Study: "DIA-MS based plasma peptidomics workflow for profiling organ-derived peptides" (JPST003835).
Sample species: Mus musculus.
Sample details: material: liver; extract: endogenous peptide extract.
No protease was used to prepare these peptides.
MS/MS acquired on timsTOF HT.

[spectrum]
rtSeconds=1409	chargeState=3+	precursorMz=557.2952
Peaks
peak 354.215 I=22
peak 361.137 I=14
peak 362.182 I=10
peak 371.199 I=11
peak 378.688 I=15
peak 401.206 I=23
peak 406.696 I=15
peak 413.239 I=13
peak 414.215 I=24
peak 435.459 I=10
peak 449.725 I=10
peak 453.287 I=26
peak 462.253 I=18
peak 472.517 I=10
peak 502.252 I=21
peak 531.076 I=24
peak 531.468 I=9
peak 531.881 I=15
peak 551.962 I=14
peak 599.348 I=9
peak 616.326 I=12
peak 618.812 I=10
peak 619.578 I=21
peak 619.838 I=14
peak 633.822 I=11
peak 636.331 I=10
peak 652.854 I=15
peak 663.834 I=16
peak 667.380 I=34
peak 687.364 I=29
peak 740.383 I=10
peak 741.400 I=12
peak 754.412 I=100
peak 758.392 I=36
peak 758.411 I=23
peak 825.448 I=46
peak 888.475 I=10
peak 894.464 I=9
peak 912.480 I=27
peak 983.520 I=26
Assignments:
mz,ion
354.22,y(3)
453.29,y(4)
667.38,y(6)
754.41,y(7)
825.45,y(8)
912.48,y(9)
983.52,y(10)
462.25,b(4)
687.36,b(6)
758.39,b(7)
502.25,b(10)^2
894.46,y(9)-H2O
740.38,b(7)-H2O
414.22,b(8)-H2O^2
449.73,b(9)-H2O^2
361.14,internal-SASD
401.21,internal-SDVV
413.24,internal-DVVV
Suggested sequence: SARFPQASASDVVVVH 0.99
Mods: none
Molecular formula: C73H116N22O23
Bonds covered: 8 of 15
From protein: 3-ketoacyl-CoA thiolase A, peroxisomal (Acaa1a, Q921H8)
Location: 27-42
Organism: Mus musculus
Precursor neutral mass: 1668.864 Da
Stretches of unproven order: S1-F4, P5-Q6, D11-V12, V14-H16